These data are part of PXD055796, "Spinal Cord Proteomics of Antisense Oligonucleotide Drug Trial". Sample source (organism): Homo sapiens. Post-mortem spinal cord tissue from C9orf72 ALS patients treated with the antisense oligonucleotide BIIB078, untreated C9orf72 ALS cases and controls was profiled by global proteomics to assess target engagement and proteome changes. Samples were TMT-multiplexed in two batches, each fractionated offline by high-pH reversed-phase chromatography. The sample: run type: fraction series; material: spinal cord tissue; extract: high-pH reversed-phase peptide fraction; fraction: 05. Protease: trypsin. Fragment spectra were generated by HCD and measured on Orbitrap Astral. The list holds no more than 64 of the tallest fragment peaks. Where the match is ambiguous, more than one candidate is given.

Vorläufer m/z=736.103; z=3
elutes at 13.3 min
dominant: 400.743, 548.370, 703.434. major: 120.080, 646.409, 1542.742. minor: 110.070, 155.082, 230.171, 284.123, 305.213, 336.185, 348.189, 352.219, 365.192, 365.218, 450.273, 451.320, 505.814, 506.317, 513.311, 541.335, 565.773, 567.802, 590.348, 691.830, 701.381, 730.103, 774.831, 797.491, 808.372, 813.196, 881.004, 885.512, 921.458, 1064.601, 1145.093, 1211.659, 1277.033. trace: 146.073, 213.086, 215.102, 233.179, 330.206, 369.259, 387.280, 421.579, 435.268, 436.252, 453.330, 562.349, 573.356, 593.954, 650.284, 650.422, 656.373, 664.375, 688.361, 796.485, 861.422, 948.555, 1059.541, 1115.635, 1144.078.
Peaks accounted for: imm. F at 120.080 | whole tag at 305.213 | int(TVF) at 348.189 | int(GPPL) at 365.218 | y1 at 451.320 | y2 at 548.370 | b3 at 646.409 | b4 at 703.434 | parent-H2O+++ at 730.103 | y4 at 796.485
Assignment: [TMTpro]-ELVGPPLAETVFTPK[TMTpro] (strong, 90%)
Formula: C91[13C]14H170N18[15N]4O28; Theoretical neutral mass: 2205.2906 Da; Explained intensity: 34%; Bond coverage: 5 of 14; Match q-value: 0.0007; Organism: Homo sapiens